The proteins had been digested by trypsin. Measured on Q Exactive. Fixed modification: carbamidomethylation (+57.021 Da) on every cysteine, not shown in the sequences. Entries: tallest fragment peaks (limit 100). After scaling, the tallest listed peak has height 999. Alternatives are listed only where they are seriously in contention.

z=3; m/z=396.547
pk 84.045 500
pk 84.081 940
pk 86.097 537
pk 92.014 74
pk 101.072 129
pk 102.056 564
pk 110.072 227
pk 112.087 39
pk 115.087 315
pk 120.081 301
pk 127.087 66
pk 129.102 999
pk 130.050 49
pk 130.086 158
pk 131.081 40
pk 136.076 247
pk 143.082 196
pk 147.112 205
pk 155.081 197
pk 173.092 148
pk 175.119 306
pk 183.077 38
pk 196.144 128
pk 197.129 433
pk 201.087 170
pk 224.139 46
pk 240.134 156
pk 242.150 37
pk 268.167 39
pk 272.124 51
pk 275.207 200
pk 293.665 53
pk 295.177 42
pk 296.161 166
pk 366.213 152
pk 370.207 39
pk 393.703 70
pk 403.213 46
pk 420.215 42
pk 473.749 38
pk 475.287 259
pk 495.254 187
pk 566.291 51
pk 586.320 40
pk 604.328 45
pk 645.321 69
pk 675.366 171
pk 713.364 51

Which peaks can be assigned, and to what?
y1-H2O: 129.10
imm. K-NH3: 84.08
imm. E: 102.06
imm. L/I: 86.10
imm. E-H2O: 84.05
y4: 475.29
y1: 147.11
y2: 275.21
b5-H2O: 495.25
y6: 675.37
b3-NH3: 296.16
y1-NH3: 130.09
b4-H2O: 366.21
a1: 101.07
y7-H2O²⁺: 393.70
y5-H2O²⁺: 293.67
internal AAE: 272.12
b6-H2O: 566.29
b2-H2O: 224.14
y5: 604.33
b3-H2O: 295.18
y5-H2O: 586.32
y9²⁺: 473.75
b2: 242.15

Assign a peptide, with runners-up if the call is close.
QLAAEAEAEKK [confident]

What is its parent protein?
AAA ATPase AAA+ lid domain-containing protein (PANT1444_LOCUS8167, A0A7S0EFT2), residues 70 to 80.

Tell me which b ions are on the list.
b2.

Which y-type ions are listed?
y1, y2, y4, y5, y6 and y9.

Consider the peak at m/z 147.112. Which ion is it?
The signal at m/z 147.112 is annotated y1: the last residue (K), charge 1+.